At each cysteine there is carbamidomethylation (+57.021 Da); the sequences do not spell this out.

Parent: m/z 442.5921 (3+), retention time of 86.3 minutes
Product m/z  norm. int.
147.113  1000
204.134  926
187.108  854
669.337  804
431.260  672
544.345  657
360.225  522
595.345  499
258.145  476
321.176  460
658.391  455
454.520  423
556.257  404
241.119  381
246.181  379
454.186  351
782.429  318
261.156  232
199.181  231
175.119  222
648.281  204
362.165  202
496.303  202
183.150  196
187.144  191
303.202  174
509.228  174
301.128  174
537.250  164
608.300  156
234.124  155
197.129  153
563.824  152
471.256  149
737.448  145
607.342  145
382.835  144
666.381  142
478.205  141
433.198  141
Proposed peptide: LSAHM[Oxidation]LLLAGVGK
Est. probability: 99%
Modified residues: oxidation on M5
Calculated mass: 1324.7537 Da
Precursor mass error: +0.6 ppm
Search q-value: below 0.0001
Protein's organism: Bdellovibrio bacteriovorus
Neutral mass: 1324.754 Da
Residues whose order the peaks leave open: L1-M5
Annotation: 147.113 is y1; 187.108 is y2-NH3; 204.134 is y2; 303.202 is y3; 360.225 is y4; 431.260 is y5; 544.345 is y6; 556.257 is b5; 669.337 is b6; 782.429 is b7

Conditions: Recorded for this sample: organism: Bdellovibrio bacteriovorus; material: cells; extract: whole cell extract; method: Q Exactive, HCD, 120 min gradient. For digestion, trypsin was used. The data were collected using HCD fragmentation.